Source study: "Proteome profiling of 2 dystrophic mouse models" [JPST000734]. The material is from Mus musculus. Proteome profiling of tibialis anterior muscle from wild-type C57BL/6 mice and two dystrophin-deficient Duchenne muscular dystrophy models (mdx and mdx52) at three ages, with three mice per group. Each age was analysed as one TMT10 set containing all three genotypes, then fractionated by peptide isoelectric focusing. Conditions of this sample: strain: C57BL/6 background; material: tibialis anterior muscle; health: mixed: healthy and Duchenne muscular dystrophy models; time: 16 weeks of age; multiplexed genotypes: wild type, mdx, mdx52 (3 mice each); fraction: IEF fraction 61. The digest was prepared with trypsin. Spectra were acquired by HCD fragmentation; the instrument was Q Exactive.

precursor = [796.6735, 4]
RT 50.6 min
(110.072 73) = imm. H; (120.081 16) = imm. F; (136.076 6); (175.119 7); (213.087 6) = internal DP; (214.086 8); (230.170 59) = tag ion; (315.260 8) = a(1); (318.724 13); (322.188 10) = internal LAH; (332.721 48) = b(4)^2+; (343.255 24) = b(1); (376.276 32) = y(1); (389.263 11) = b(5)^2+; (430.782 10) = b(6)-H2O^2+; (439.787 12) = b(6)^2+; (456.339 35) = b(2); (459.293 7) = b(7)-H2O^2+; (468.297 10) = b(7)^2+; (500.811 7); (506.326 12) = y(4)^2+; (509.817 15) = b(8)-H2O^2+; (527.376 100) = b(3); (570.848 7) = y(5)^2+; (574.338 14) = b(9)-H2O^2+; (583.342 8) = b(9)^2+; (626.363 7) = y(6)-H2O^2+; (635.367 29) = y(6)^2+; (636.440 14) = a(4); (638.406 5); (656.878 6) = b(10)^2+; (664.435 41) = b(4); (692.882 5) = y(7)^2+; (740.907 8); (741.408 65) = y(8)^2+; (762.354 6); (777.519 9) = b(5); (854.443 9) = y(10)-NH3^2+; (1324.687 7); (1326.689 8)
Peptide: (tmt)-ILAHLTGTEFM(ox)QDPDEEFMK(tmt)K(tmt) [99%]
PTMs: a TMT 6/10/11-plex tag on the N-terminus, oxidation on M11, a TMT 6/10/11-plex tag on K20 and a TMT 6/10/11-plex tag on K21
Molecular formula: C134[13C]12H230N29[15N]3O42S2
Calculated mass: 3182.6600 Da
Precursor mass error: +1.5 ppm
Intensity explained: 90%
Cleavages seen: 15 of 20
Organism: Mus musculus
Order not fixed by the main ion series: T8-E9, M11-D13, F18-K20